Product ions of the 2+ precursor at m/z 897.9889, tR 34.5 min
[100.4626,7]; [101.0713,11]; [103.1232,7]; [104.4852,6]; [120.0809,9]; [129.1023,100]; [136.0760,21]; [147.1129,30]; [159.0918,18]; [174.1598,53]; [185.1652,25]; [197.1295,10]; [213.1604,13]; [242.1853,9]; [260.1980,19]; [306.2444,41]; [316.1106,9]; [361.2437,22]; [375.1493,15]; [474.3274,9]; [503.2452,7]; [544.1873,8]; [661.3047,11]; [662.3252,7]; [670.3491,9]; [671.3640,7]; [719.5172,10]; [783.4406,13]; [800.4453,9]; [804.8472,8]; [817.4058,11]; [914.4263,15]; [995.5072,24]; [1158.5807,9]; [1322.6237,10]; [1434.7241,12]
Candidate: LPSRSELPDYYLTIK
Confidence: 99%
Lower-ranked matches: none close
Formula: C83H131N19O25
Calculated mass: 1793.9564 Da
Backbone bonds with an ion: 8 of 14
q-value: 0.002
Order not fixed by the main ion series: L1-E6, P8-D9
Interpreted peaks:
129.1023 → y1-H2O
147.1129 → y1
995.5072 → b9
361.2437 → y3
136.0760 → imm(Y)
260.1980 → y2
783.4406 → b7
1434.7241 → b12
1158.5807 → b10
474.3274 → y4
670.3491 → b6
242.1853 → y2-H2O
800.4453 → y6

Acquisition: Sample: Mus musculus. The sample: material: liver nuclei (MNase-digested chromatin extract); genotype: FLAG-HA-H3.3A heterozygous; treatment: native anti-HA pull-down (bait FLAG-HA-H3.3A nucleosomes); time: CT20; setting: constant darkness after 12 h light-dark entrainment. Peptides were generated by digestion with trypsin. Analysis was carried out on Q Exactive HF.